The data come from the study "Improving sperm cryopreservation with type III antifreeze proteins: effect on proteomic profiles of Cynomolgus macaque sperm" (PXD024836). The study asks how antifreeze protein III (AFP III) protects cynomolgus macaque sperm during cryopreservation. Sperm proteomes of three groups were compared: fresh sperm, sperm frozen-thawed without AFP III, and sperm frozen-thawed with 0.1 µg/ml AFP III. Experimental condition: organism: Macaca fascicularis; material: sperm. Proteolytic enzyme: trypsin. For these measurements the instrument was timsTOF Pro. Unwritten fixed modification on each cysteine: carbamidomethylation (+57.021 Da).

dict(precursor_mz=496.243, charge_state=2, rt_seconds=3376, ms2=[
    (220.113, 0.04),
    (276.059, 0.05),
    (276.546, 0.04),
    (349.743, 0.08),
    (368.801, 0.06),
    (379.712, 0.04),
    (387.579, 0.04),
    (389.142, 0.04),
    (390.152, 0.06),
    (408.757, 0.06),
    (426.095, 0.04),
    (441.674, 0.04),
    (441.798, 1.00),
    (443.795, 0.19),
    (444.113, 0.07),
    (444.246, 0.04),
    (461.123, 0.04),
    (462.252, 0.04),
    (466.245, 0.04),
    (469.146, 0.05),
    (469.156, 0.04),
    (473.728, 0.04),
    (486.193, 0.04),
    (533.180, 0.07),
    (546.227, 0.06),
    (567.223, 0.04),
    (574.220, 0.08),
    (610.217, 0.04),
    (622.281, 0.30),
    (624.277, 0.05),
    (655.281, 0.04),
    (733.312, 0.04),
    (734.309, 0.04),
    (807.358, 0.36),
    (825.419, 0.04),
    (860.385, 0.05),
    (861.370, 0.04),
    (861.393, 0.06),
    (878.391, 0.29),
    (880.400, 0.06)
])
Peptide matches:
#1 LAGQCDLSK	99%
Mods: only the fixed ones | Formula: C40H70N12O15S | Neutral mass: 990.471 Da | Order not fixed by the main ion series: G3-Q4, D6-K9
Ion assignments: 462.252 = y4, 622.281 = y5, 807.358 = y7, 878.391 = y8, 444.246 = y4-18, 733.312 = y6-17, 860.385 = y8-18, 861.370 = y8-17, 861.393 = y8-18 iso1